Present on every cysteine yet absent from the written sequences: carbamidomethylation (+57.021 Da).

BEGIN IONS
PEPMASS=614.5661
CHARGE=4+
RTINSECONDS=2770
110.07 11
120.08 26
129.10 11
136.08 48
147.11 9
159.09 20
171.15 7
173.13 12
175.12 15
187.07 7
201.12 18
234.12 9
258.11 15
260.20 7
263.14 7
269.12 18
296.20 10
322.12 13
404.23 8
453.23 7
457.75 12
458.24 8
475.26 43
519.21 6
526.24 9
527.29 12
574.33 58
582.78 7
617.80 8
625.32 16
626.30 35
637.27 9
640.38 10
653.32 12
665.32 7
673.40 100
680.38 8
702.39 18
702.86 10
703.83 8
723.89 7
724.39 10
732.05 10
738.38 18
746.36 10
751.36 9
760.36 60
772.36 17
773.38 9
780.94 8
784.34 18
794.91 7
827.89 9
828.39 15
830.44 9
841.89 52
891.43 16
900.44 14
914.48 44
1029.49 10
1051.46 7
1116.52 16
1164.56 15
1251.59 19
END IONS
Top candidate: RNFTMTYHLSPGNYVVVAQTR with an M+1 precursor - 0.90
Modifications: none
Theoretical neutral mass: 2453.2274 Da
Cleavages seen: 11 of 20
Stretches of unproven order: R1-T6, Y7-H8, P11-N13, Q19-T20
Explained peaks: 175.12: y1 | 404.23: y3 | 475.26: y4 | 574.33: y5 | 673.40: y6 | 702.39: y13 2+ | 751.36: b6 | 1051.46: b8 | 526.24: b8 2+ | 1164.56: b9 | 582.78: b9 2+ | 1251.59: b10 | 626.30: b10 2+ | 760.36: b13 2+ | 841.89: b14 2+ | 891.43: b15 2+ | 458.24: y4-NH3 | 173.13: internal-LS-CO | 201.12: internal-LS | 263.14: internal-YV | 269.12: internal-PGN | 110.07: imm. H | 120.08: imm. F | 136.08: imm. Y

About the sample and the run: Sample origin: Homo sapiens. Protease for the digest: trypsin. Fragment ions were generated by HCD.